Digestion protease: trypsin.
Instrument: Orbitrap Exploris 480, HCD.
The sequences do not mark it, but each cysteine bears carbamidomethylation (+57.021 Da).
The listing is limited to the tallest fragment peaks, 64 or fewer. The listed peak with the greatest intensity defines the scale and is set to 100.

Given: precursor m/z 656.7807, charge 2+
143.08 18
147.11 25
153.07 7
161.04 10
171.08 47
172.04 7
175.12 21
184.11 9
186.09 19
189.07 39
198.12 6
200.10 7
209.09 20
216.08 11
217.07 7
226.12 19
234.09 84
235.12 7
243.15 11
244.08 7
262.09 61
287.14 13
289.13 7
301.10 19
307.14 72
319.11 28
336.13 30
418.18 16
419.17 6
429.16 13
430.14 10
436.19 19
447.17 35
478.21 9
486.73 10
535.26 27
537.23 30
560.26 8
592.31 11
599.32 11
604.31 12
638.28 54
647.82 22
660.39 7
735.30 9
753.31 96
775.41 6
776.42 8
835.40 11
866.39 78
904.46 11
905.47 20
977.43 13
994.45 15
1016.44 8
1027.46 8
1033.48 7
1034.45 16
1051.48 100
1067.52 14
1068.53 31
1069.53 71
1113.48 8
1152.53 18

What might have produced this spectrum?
{"CTGQIDTTECK": "99%"}

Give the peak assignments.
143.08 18 unknown
147.11 25 y1
153.07 7 unknown
161.04 10 unknown
171.08 47 unknown
172.04 7 unknown
175.12 21 unknown
184.11 9 unknown
186.09 19 int GQ
189.07 39 unknown
198.12 6 unknown
200.10 7 unknown
209.09 20 unknown
216.08 11 unknown
217.07 7 unknown
226.12 19 unknown
234.09 84 a2
235.12 7 unknown
243.15 11 unknown
244.08 7 b2-18
262.09 61 b2
287.14 13 int TGQ
289.13 7 y2-18
301.10 19 b3-18
307.14 72 y2
319.11 28 b3
336.13 30 unknown
418.18 16 y3-18
419.17 6 a4
429.16 13 b4-18
430.14 10 b4-17
436.19 19 y3
447.17 35 b4
478.21 9 unknown
486.73 10 unknown
535.26 27 unknown
537.23 30 y4
560.26 8 b5
592.31 11 unknown
599.32 11 unknown
604.31 12 unknown
638.28 54 y5
647.82 22 unknown
660.39 7 unknown
735.30 9 y6-18
753.31 96 y6
775.41 6 unknown
776.42 8 unknown
835.40 11 unknown
866.39 78 y7
904.46 11 unknown
905.47 20 unknown
977.43 13 y8-17
994.45 15 y8
1016.44 8 unknown
1027.46 8 unknown
1033.48 7 unknown
1034.45 16 y9-17
1051.48 100 y9
1067.52 14 unknown
1068.53 31 unknown
1069.53 71 unknown
1113.48 8 unknown
1152.53 18 y10

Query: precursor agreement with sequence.
Theoretical m/z = 656.7790, thus error = +2.5 ppm.

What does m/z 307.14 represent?
m/z: 307.14 | Ion: y2 | Description: the last 2 residues (CK), charge 1+